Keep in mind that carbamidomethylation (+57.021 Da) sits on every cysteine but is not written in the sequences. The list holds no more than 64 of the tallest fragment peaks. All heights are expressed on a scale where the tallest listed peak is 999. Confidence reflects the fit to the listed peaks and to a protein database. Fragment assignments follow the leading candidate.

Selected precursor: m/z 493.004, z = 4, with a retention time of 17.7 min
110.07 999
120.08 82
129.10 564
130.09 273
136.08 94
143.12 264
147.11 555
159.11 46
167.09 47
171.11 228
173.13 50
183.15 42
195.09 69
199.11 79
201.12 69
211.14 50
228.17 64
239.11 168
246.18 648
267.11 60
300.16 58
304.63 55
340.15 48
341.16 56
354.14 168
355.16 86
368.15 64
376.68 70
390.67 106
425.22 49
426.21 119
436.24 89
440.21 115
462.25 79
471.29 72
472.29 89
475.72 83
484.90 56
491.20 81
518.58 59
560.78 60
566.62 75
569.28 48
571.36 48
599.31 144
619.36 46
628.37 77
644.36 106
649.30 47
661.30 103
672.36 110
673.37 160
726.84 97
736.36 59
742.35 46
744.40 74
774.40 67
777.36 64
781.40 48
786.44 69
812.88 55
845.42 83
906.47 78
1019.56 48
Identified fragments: 110.07 [H immonium] | 120.08 [F immonium] | 129.10 [y1-H2O+] | 130.09 [y1-NH3+] | 143.12 [a2+] | 147.11 [y1+] | 167.09 [internal GH-CO] | 171.11 [b2+] | 195.09 [internal GH] | 228.17 [y2-H2O+] | 239.11 [internal TH] | 246.18 [y2+] | 267.11 [internal HE] | 300.16 [y5++] | 354.14 [internal HTD] | 368.15 [internal THE] | 425.22 [y15++++] | 440.21 [b8++] | 462.25 [y4+] | 475.72 [b9++] | 491.20 [internal HHTD] | 560.78 [b11++] | 566.62 [y15+++] | 599.31 [y5+] | 736.36 [y6+] | 742.35 [b7+] | 906.47 [y8+] | 1019.56 [y9+]
Candidate: VATHEFGHALGLHHTDVK - confident
PTMs: none; Share of listed intensity explained: 66%; Backbone bonds with an ion: 12 of 17; Residues whose order the peaks leave open: V1-A2, H4-G7, T15-D16

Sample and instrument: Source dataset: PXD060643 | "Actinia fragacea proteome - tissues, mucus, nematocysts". organism=Actinia fragacea. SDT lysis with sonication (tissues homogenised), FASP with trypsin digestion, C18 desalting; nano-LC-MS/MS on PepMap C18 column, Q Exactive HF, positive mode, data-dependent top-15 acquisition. Protein digestion was performed with trypsin. Instrument: Q Exactive HF (fragmentation by HCD).